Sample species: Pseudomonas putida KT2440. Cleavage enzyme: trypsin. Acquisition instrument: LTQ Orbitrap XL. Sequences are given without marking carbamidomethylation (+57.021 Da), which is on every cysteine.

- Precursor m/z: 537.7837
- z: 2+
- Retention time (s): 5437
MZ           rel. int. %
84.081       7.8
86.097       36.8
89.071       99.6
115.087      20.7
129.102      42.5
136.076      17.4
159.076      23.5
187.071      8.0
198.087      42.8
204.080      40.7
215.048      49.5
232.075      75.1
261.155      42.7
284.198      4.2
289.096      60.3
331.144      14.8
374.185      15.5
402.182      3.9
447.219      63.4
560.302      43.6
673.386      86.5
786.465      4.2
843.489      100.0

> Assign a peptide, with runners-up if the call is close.
ACGILLGENK - 99%

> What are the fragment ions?
Imm-K-NH3 = 84.081, Imm-L/I = 86.097, y1-H2O+ = 129.102, internal-GE-CO = 159.076, internal-GE = 187.071, a2+ = 204.080, b2+ = 232.075, y2+ = 261.155, internal-GIL = 284.198, b3+ = 289.096, internal-CGI = 331.144, a4+ = 374.185, b4+ = 402.182, y4+ = 447.219, y5+ = 560.302, y6+ = 673.386, y7+ = 786.465, y8+ = 843.489

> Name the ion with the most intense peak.
You are looking at y8+ at m/z 843.489, which corresponds to the last 8 residues (GILLGENK), charge 1+.